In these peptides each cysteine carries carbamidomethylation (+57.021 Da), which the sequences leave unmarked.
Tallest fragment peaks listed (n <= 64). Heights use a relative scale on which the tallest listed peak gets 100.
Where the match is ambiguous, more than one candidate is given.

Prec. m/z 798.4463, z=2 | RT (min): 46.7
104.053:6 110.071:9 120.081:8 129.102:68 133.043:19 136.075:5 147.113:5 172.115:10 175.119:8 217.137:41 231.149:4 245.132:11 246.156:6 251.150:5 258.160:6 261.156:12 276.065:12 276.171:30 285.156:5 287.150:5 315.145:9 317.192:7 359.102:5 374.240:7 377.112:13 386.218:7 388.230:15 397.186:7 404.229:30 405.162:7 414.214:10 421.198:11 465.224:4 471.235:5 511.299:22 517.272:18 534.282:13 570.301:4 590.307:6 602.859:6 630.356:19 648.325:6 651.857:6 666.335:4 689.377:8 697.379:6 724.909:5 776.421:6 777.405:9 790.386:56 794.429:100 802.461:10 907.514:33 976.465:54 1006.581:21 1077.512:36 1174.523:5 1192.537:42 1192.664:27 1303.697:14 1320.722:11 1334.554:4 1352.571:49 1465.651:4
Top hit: FKQWVIPWHLNK
Certainty: very strong, 99%
Alternative assignments: none
Modified residues: none | Elemental formula: C80H114N20O15 | Monoisotopic mass: 1594.8773 Da | Precursor mass error: +0.5 ppm | Share of listed intensity explained: 49% | Bond coverage: 11 of 11 | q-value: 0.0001 | Protein's organism: Homo sapiens | Precursor neutral mass: 1594.878 Da | Stretches of unproven order: none
Labelled peaks:
* 110.071 = H immonium
* 120.081 = F immonium
* 129.102 = y1-H2O
* 147.113 = y1
* 258.160 = b2-H2O
* 261.156 = y2
* 276.171 = b2
* 374.240 = y3
* 386.218 = b3-H2O
* 404.229 = b3
* 414.214 = internal QWV
* 421.198 = internal PWH
* 511.299 = y4
* 534.282 = internal IPWH
* 590.307 = b4
* 648.325 = internal PWHLN
* 689.377 = b5
* 697.379 = y5
* 724.909 = y11++
* 777.405 = y6-NH3
* 794.429 = y6
* 802.461 = b6
* 907.514 = y7
* 1006.581 = y8
* 1192.664 = y9
* 1303.697 = y10-NH3
* 1320.722 = y10
Probably co-isolated: MLCDTWCIEAAAR (2+, m/z 798.85): y1 175.119, b2 245.132, y2 246.156, y3 317.192, y4 388.230, b3 405.162, y5 517.272, y6 630.356, y7 790.386, y8 976.465, y9 1077.512, y10 1192.537, y11 1352.571, y12 1465.651

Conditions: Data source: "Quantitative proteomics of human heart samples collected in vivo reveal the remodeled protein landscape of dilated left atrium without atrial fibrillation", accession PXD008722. Origin (species): Homo sapiens. The sample: material: right atrium biopsy; clinical group: mitral valve regurgitation; fraction: 7. Enzyme: trypsin. Instrument: Q Exactive; fragmentation: HCD.